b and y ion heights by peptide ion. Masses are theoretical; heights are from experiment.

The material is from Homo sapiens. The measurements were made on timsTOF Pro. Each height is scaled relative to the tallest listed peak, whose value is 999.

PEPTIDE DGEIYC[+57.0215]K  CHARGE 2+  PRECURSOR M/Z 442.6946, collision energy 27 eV
307.143|999 = y2,
415.182|588 = b4,
470.207|376 = y3,
583.291|611 = y4,
712.333|470 = y5,
769.355|241 = y6

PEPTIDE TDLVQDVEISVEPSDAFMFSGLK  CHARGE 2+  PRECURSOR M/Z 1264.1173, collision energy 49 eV
330.166|812 = b3,
672.320|250 = b6,
771.388|937 = b7,
900.431|999 = b8,
1013.515|645 = b9,
1199.577|593 = y11,
1328.619|312 = y12,
1328.658|864 = b12,
1514.720|458 = y14

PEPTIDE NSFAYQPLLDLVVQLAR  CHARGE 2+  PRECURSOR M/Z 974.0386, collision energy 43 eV
420.188|466 = b4,
583.251|616 = b5,
586.367|999 = y5,
711.310|524 = b6,
798.520|425 = y7,
913.547|641 = y8,
1026.631|682 = y9,
1236.767|441 = y11,
1364.826|483 = y12,
1527.889|558 = y13,
1598.927|208 = y14

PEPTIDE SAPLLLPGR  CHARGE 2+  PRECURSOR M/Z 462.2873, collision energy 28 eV
256.129|125 = b3,
329.193|157 = y3,
369.213|160 = b4,
442.277|94 = y4,
482.297|201 = b5,
555.361|999 = y5,
668.445|330 = y6,
749.456|33 = b8,
765.498|136 = y7

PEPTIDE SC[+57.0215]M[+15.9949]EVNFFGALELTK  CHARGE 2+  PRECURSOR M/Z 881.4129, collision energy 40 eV
248.160|550 = y2,
361.245|433 = y3,
395.105|347 = b3,
490.287|529 = y4,
524.148|999 = b4,
603.371|753 = y5,
623.216|764 = b5,
674.408|507 = y6,
731.430|518 = y7,
737.259|406 = b6,
878.498|545 = y8,
884.328|224 = b7,
1025.567|395 = y9,
1139.609|310 = y10,
1238.678|272 = y11,
1367.721|208 = y12,
1514.665|523 = b13,
1514.756|411 = y13

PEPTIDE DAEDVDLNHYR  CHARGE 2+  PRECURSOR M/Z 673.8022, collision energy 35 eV
338.182|562 = y2,
431.141|278 = b4,
530.209|527 = b5,
589.284|999 = y4,
645.236|541 = b6,
702.368|770 = y5,
758.320|305 = b7,
817.395|430 = y6,
916.464|687 = y7,
1031.490|465 = y8,
1160.533|153 = y9

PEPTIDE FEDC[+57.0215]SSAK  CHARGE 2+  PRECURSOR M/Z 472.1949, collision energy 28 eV
277.118|284 = b2,
392.145|337 = b3,
392.214|139 = y4,
667.272|496 = y6,
796.314|999 = y7

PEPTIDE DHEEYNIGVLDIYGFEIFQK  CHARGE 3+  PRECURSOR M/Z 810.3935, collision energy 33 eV
382.136|817 = b3,
422.240|715 = y3,
529.233|824 = b9^2,
535.324|510 = y4,
630.319|401 = y10^2,
643.288|773 = b11^2,
664.366|277 = y5,
674.242|999 = b5,
699.830|663 = b12^2,
788.285|532 = b6,
868.456|379 = y7,
901.369|474 = b7,
958.390|642 = b8,
1031.520|467 = y8,
1057.458|343 = b9,
1144.604|416 = y9,
1170.543|270 = b10,
1259.631|678 = y10,
1285.570|321 = b11,
1372.715|452 = y11,
1561.717|299 = b13

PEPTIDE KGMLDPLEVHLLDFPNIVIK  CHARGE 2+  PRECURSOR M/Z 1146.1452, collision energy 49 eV
545.275|699 = b5,
683.445|544 = y6,
830.513|179 = y7,
884.455|471 = b8,
1120.582|999 = b10,
1171.708|73 = y10

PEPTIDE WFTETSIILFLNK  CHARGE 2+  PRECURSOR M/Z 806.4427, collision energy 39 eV
334.155|974 = b2,
521.308|839 = y4,
564.245|999 = b4,
634.392|925 = y5,
747.476|542 = y6,
947.592|123 = y8,
1048.640|876 = y9,
1177.683|703 = y10,
1278.730|136 = y11

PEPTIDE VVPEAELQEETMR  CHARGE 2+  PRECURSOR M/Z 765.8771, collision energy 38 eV
407.207|999 = y3,
496.277|553 = b5,
536.250|572 = y4,
665.292|434 = y5,
793.351|151 = y6,
906.435|427 = y7,
1035.478|635 = y8,
1235.557|434 = y10,
1332.610|490 = y11

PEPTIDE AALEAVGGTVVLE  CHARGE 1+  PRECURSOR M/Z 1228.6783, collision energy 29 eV
555.314|790 = b6,
674.372|660 = y7,
770.404|322 = b9,
869.473|999 = b10,
968.541|967 = b11,
1081.625|951 = b12

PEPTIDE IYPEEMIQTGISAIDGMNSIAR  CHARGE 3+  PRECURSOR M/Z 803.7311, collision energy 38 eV
246.156|130 = y2,
277.155|68 = b2,
446.272|40 = y4,
488.748|100 = y9^2,
503.250|7 = b4,
560.315|204 = y5,
567.782|159 = y11^2,
624.324|70 = y12^2,
632.293|109 = b5,
652.835|77 = y13^2,
691.356|136 = y6,
748.377|459 = y7,
763.333|154 = b6,
767.388|60 = y15^2,
863.404|999 = y8,
876.417|77 = b7,
976.488|290 = y9,
1004.476|129 = b8,
1047.525|138 = y10,
1067.019|84 = y20^2,
1105.523|64 = b9,
1134.557|150 = y11,
1162.545|35 = b10,
1247.641|76 = y12,
1275.629|82 = b11,
1304.663|77 = y13,
1405.710|29 = y14,
1533.769|24 = y15,
1646.853|73 = y16